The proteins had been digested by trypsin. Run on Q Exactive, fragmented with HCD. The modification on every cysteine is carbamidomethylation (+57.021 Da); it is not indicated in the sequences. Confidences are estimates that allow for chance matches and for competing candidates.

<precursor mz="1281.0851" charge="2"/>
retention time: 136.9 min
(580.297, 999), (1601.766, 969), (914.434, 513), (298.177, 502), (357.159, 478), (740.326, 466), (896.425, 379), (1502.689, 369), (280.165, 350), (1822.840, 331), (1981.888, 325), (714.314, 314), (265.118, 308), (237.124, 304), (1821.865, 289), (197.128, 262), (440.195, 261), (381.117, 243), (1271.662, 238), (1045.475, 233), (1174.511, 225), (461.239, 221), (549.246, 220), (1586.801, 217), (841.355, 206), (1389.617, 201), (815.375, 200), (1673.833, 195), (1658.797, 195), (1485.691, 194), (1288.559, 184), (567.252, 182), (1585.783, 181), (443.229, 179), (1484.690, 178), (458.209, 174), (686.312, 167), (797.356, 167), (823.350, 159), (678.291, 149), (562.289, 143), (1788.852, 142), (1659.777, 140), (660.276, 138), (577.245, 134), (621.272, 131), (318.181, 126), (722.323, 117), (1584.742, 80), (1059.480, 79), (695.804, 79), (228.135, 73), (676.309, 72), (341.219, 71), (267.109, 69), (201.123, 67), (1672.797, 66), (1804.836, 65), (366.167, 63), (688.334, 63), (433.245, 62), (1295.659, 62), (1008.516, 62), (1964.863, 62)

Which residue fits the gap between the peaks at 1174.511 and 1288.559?
The gap is 114.048, which matches asparagine (N), residue mass 114.043.

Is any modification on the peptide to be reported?
Nope.

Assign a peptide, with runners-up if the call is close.
HENSVFTVMENTLVGYCPVTYT
Match confidence: very strong

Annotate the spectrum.
197.128: internal-PV; 201.123: internal-TV; 265.118: y2-H2O+; 267.109: b2+; 280.165: internal-PVT-H2O; 298.177: internal-PVT; 357.159: internal-CPV; 366.167: y3-H2O+; 433.245: internal-LVGY; 458.209: internal-CPVT; 461.239: internal-PVTY; 549.246: b5-H2O+; 562.289: y5-H2O+; 567.252: b5+; 580.297: y5+; 686.312: b12-H2O++; 714.314: b6+; 722.323: y6-H2O+; 740.326: y6+; 797.356: b7-H2O+; 815.375: b7+; 896.425: b8-H2O+; 914.434: b8+; 1045.475: b9+; 1059.480: y9+; 1174.511: b10+; 1288.559: b11+; 1389.617: b12+; 1484.690: b13-H2O+; 1485.691: b13-NH3+; 1502.689: b13+; 1584.742: b14-NH3+; 1601.766: b14+; 1658.797: b15+; 1804.836: b16-NH3+; 1821.865: b16+; 1964.863: b17-NH3+; 1981.888: b17+

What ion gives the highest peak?
The ion at m/z 580.297 is y5+, corresponding to the last 5 residues (PVTYT), charge 1+.

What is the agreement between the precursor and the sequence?
Against the calculated m/z of 1281.0880, the error is -2.2 ppm.

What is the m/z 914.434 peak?
The peak at m/z 914.434 comes from b8+, that is, the first 8 residues (HENSVFTV), charge 1+.

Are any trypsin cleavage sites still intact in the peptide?
No missed sites.